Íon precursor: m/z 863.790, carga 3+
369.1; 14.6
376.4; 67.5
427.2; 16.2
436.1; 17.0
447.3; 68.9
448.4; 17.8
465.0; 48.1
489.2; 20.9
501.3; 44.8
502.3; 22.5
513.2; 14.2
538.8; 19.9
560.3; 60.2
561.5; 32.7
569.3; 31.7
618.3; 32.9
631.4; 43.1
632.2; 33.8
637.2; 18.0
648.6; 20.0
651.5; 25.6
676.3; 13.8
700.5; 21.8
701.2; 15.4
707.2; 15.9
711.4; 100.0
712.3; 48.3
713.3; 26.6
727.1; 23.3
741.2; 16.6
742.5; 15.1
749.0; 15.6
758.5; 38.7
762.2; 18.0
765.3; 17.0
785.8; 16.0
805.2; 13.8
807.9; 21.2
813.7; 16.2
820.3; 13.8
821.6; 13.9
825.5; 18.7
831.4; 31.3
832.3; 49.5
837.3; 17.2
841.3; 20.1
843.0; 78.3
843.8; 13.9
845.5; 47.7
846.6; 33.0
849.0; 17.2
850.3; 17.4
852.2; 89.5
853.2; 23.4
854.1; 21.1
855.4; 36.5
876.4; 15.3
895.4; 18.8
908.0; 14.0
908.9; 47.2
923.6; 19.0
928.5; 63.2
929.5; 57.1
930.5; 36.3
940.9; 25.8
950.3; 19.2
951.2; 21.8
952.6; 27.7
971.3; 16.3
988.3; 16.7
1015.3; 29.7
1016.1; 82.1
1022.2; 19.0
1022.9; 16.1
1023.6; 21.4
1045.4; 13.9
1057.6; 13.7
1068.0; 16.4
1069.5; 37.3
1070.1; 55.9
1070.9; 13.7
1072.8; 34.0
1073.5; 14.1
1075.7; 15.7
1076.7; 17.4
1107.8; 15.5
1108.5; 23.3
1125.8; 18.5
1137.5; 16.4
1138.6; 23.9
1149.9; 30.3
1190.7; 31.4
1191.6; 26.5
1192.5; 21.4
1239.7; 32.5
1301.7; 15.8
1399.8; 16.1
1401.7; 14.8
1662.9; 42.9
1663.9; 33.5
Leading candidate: (+229.16)-EAAPLPDVDYVDM(+15.99)PAEALAK(+229.16) (0.99)
Modifications: a TMT 6/10/11-plex tag on the N-terminus, oxidation on M13 and a TMT 6/10/11-plex tag on K20
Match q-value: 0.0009
Protein's organism: Paratrimastix pyriformis
Measured neutral mass: 2588.348 Da
Stretches of unproven order: E1-A3, P4-L5, P6-D9, Y10-V11, D12-M13, P14-E16
Peak labels: b5 711.4, y2 447.3, y1 376.4, y7 928.5, y3 560.3, b5 isotope 712.3, y7++ 465.0, b3 501.3, y4 631.4, y9 1190.7, y6 or b13++ 831.4, y9 isotope 1191.6, y11++ 727.1, b11++ 700.5, y2 isotope 448.4, b9 1137.5, b11 1399.8, b12-H2O++ 749.0, y8-H2O 1057.6

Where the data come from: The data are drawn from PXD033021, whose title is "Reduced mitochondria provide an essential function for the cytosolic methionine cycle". The sample was prepared from Paratrimastix pyriformis. Protease: trypsin. Instrument: Orbitrap Fusion; fragmentation: CID. Expect fragment mass errors of up to 0.5 m/z.